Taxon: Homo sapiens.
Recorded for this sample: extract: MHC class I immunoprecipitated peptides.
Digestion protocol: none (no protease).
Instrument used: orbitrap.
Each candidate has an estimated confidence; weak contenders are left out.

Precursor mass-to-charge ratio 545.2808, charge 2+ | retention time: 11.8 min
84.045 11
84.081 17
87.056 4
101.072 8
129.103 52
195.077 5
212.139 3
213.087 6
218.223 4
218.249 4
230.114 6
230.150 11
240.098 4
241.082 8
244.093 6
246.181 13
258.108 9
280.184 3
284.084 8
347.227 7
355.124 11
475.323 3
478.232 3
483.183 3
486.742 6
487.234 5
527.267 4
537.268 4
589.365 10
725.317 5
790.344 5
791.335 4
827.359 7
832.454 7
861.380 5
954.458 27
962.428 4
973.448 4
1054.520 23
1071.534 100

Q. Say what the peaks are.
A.
m/z 84.045: imm(E-H2O)
m/z 84.081: imm(K-NH3)
m/z 87.056: imm(N)
m/z 101.072: a1
m/z 230.114: a2
m/z 240.098: b2-H2O
m/z 241.082: b2-NH3
m/z 246.181: y2
m/z 258.108: b2
m/z 347.227: y3
m/z 355.124: b3-NH3
m/z 475.323: y4
m/z 478.232: b8-NH3++
m/z 483.183: b4-H2O
m/z 486.742: b8++
m/z 589.365: y5
m/z 725.317: b6-H2O
m/z 827.359: b7-NH3
m/z 832.454: y7
m/z 954.458: b8-H2O

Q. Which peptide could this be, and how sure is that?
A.
* QENENKTKV | 99%